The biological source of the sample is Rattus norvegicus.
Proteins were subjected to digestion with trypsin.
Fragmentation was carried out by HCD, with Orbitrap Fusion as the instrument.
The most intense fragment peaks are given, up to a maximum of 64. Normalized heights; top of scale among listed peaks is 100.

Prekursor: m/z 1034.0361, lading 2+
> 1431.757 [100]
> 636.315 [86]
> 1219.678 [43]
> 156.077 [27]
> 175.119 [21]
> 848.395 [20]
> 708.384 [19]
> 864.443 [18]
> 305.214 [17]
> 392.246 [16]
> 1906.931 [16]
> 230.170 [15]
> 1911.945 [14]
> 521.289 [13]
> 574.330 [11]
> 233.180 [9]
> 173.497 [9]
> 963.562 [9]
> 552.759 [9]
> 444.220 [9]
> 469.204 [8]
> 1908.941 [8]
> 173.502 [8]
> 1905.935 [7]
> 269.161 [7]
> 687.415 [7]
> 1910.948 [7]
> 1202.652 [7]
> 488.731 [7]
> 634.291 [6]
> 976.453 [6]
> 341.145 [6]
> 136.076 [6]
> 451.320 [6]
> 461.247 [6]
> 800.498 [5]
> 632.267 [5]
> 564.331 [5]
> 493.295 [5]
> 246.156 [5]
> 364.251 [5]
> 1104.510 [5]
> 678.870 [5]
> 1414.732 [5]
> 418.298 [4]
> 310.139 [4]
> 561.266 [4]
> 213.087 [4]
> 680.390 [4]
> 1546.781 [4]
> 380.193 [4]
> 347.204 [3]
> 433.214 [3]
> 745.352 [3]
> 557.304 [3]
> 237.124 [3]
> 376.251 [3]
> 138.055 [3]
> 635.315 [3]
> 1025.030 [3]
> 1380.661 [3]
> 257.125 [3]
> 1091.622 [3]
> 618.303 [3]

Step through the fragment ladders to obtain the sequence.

The precursor at m/z 1034.0361, charge 2+, has a neutral mass of 2066.058 Da.

y series, C-terminal residue first, counted from water plus a proton (19.018):
y1 175.119: +156.101 = R
y2 246.156: +71.037 = A
y3 347.204: +101.048 = T
y4 461.247: +114.043 = N
y5 574.330: +113.083 = L/I
y6 687.415: +113.085 = L/I
y7 800.498: +113.083 = L/I
y8 963.562: +163.064 = Y
y9 1091.622: +128.060 = Q
y10 1219.678: +128.056 = Q
y12 1431.757: +212.079 = a gap consistent with D + P
y13 1546.781: +115.024 = D
Final y -> MH+: 520.28 = a gap consistent with D + T, or E + S, after taking off the terminal +304.21

With a proton (1.007) as the starting point, the b ladder from the N-terminus reads:
b1 392.246: +391.239 = S with the terminal +304.21
b2 521.289: +129.043 = E
b3 636.315: +115.026 = D
b5 848.395: +212.080 = a gap consistent with D + P
b6 976.453: +128.058 = Q
b7 1104.510: +128.057 = Q
b9 1380.661: +276.151 = a gap consistent with L/I + Y

So far the sequence reads (tmtpro)-SED{212.080}QQYLLLNTAR, with masses in place of the unread parts. Read L as L or I.

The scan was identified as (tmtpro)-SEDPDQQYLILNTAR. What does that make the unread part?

PD accounts for the 212.080 gap (calc. 212.080).
Calculated mass 2066.060 Da; observed 2066.058 Da.

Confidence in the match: firm
Interpreted peaks:
1431.757  y12
636.315  b3
1219.678  y10
175.119  y1
848.395  b5
305.214  whole tag
392.246  b1
521.289  b2
574.330  y5
963.562  y8
444.220  y4-NH3
469.204  internal PDQQ
687.415  y6
1202.652  y10-NH3
976.453  b6
341.145  internal PDQ
136.076  imm Y
461.247  y4
800.498  y7
632.267  internal PDQQY
493.295  a2
246.156  y2
364.251  a1
1104.510  b7
1414.732  y12-NH3
213.087  internal DP
1546.781  y13
347.204  y3
745.352  internal PDQQYL
557.304  y5-NH3
1025.030  parent-H2O++
1380.661  b9
257.125  internal QQ
1091.622  y9
618.303  b3-H2O